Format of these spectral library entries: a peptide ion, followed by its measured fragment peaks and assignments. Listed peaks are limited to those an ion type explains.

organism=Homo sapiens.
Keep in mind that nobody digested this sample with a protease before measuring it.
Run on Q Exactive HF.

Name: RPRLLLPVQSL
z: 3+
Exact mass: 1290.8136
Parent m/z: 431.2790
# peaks
101.072   7 imm(Q)
132.102   33 y1
201.124   6 y2-18
219.134   23 y2
523.352   11 b4
732.491   8 b6-17
749.514   100 b6
846.567   49 b7
917.640   24 a8
945.635   70 b8
1073.696   65 b9
Estimated confidence: secure, 99%